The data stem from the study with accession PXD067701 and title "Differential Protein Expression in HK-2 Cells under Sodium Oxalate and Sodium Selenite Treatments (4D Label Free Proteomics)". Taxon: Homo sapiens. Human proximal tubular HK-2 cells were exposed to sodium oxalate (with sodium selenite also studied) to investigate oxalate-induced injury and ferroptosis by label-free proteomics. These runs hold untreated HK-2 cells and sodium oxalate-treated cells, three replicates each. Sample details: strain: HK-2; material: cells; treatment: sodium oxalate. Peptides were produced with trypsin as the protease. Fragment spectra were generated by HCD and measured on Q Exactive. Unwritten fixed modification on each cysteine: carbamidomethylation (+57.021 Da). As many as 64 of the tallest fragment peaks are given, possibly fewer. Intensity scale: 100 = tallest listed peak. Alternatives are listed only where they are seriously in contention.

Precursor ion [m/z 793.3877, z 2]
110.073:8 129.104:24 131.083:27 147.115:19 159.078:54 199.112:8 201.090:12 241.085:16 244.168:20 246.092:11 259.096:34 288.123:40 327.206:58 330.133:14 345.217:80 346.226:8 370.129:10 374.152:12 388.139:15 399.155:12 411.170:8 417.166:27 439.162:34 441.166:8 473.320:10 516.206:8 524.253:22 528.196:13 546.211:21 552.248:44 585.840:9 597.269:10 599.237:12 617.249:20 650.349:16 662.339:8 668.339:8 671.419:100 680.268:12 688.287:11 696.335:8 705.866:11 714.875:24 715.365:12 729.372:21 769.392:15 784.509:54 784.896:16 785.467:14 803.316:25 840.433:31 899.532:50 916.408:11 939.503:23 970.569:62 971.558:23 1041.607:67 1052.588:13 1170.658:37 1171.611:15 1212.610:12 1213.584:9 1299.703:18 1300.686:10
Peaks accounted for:
147.12	y1
244.17	y2
668.34	y6
769.39	y7
840.43	y8
939.50	y9
1052.59	y10
1212.61	y11
246.09	b2
374.15	b3
129.10	y1-H2O
662.34	y12-NH3++
110.07	imm(H)
Putative peptide: MNQCLVATGTHEPK (confidence 90%)
Modifications: only the fixed ones; Formula: C65H108N20O22S2; Error: +13.9 ppm; Bond coverage: 9 of 13; Precursor neutral mass: 1584.761 Da; Cleavage: one end was not made by the enzyme